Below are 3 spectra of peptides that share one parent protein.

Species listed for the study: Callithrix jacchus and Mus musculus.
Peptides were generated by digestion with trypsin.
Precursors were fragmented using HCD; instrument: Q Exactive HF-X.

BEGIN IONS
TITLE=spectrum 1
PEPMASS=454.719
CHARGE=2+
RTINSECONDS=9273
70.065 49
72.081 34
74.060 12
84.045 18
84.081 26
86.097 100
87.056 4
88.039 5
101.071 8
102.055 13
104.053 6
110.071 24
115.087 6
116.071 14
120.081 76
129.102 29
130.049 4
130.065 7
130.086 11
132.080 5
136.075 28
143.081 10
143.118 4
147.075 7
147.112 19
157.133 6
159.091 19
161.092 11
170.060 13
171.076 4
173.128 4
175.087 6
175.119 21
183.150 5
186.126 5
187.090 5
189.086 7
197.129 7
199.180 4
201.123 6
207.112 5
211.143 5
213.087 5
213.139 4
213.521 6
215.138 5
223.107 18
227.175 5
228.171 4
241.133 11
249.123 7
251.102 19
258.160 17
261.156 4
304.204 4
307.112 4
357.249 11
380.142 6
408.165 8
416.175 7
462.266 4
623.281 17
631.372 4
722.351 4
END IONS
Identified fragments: {"Imm-L/I": 86.097, "Imm-V": 72.081, "y1": 175.119, "Imm-W": 159.091, "y5": 623.281, "a2": 258.160, "y4": 462.266, "y6": 722.351}
Possible identities:
  WVC[Carboxymethyl]SSLR (fairly confident)

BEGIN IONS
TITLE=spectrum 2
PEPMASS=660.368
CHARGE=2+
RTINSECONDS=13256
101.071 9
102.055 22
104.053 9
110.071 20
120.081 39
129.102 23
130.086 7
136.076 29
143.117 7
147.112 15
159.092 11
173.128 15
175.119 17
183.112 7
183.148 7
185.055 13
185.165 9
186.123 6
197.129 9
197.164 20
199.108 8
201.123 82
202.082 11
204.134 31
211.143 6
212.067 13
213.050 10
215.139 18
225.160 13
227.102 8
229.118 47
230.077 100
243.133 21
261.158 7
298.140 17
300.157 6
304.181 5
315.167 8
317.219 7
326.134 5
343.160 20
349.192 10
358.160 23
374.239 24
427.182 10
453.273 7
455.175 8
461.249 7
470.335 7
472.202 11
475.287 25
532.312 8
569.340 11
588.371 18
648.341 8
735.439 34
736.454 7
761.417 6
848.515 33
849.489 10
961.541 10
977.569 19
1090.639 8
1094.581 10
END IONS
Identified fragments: {"b2": 230.077, "Imm-F": 120.081, "y7": 735.439, "y8": 848.515, "y2": 204.134, "y5": 475.287, "y4": 374.239, "y1-H2O": 129.102, "Imm-E": 102.055, "LE internal": 243.133, "b3": 343.160, "y9": 977.569, "LT internal": 215.139, "y6": 588.371, "y1": 147.112, "b2-H2O": 212.067, "a2": 202.082, "b4": 472.202, "b2-NH3": 213.050, "LT-H2O internal": 197.129, "y10": 1090.639, "a3": 315.167, "b4-NH3": 455.175, "LF internal": 261.158, "y1-NH3": 130.086, "y3": 317.219, "y2-H2O": 186.123, "b3-NH3": 326.134}
Possible identities:
  DNLELFLTGIGK (fairly confident)

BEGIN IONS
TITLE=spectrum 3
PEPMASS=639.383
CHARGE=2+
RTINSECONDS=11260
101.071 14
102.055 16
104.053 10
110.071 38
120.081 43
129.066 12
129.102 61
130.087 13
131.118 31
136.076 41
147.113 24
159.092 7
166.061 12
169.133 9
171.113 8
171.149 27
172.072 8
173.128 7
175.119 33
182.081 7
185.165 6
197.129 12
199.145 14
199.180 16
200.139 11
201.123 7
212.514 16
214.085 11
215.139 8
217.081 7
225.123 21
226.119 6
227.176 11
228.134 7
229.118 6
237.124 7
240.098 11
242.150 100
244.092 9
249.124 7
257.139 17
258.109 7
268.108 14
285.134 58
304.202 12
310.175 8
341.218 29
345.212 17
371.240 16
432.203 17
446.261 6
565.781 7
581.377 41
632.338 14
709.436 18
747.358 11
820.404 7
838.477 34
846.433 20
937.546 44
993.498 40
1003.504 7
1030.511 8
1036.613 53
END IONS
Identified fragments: {"b2": 242.150, "y9": 1036.613, "y8": 937.546, "y5": 581.377, "y7": 838.477, "y1": 175.119, "b3": 341.218, "b2-NH3": 225.123, "y6": 709.436, "y3": 371.240, "Imm-E": 102.055, "Imm-Q": 101.071}
Possible identities:
  LQVVEQPLPVR (confident)

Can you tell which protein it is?
Fatty acid synthase (FASN, A0A8I3WB95, Callithrix jacchus).